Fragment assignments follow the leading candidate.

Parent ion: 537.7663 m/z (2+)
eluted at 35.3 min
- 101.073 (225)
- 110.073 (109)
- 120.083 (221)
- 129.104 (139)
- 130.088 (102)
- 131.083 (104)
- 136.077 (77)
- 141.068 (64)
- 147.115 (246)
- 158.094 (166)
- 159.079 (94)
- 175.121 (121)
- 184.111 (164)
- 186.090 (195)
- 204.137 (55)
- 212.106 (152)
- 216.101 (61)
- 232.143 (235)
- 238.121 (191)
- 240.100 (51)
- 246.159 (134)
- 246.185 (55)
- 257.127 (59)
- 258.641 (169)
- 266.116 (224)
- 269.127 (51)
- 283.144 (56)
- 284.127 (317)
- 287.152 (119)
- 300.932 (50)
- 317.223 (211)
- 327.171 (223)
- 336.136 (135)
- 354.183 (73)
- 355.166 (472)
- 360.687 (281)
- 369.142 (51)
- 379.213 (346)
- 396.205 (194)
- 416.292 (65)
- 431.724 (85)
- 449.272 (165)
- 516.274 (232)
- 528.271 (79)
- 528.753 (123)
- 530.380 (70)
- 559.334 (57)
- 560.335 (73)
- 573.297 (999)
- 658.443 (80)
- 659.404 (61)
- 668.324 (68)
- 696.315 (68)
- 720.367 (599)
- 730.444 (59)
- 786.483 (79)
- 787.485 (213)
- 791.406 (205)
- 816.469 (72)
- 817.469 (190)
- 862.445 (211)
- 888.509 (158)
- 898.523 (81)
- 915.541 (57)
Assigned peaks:
- 175.12: y1
- 232.14: y2
- 379.21: y3
- 516.27: y4
- 573.30: y5
- 287.15: y5²⁺
- 720.37: y6
- 360.69: y6²⁺
- 791.41: y7
- 396.21: y7²⁺
- 862.45: y8
- 431.72: y8²⁺
- 284.13: b3
- 355.17: b4
- 696.32: b7
- 158.09: y1-NH3
- 266.12: b3-H2O
- 327.17: a4
- 668.32: a7
- 101.07: immonium Q
- 110.07: immonium H
- 120.08: immonium F
Likeliest peptide: (pyro)-QTAAFGHFGR
How sure: 0.99
PTMs: cyclisation to pyroglutamate on the N-terminus
Elemental formula: C49H67N15O13
Explained intensity: 56%
Bonds covered: 8 of 9

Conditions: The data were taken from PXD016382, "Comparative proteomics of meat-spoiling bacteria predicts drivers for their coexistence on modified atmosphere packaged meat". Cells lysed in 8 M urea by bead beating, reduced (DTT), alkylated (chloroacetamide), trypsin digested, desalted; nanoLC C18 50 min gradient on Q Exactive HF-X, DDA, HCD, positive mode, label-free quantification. Sample details: material: bacterial cells; medium: meat simulation medium; time: exponential growth phase. Enzyme used for proteolysis: trypsin. Run on Q Exactive HF-X, fragmented with HCD.